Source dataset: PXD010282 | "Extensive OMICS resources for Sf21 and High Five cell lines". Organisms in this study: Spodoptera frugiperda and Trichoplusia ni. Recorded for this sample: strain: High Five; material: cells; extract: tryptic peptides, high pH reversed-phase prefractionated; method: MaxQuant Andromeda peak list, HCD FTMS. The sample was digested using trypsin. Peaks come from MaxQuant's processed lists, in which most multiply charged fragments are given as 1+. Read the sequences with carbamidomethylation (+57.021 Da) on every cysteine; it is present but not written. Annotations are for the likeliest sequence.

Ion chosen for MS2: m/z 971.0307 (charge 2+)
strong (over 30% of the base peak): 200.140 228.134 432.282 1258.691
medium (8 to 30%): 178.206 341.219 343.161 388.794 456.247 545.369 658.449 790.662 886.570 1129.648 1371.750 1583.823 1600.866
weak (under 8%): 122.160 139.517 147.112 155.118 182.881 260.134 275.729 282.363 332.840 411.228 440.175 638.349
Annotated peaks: y1 147.112 | a2 200.140 | b2 228.134 | b3 341.219 | int LDN 343.161 | y4 432.282 | b4 456.247 | y5 545.369 | y6 658.449 | y8 886.570 | y10 1129.648 | y11 1258.691 | y14-NH3 1583.823 | y14 1600.866
Sequence: NILDNIENEDIIIATLK
Probability correct: 99%
PTMs: none | Formula: C85H145N21O30 | Theoretical neutral mass: 1940.0466 Da | Explained intensity: 78% | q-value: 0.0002 | Protein match: Armadillo repeat-containing protein 6 homolog isoform X1 (LOC113499232, A0A7E5W454) | Organism: Trichoplusia ni | Observed mass: 1940.047 Da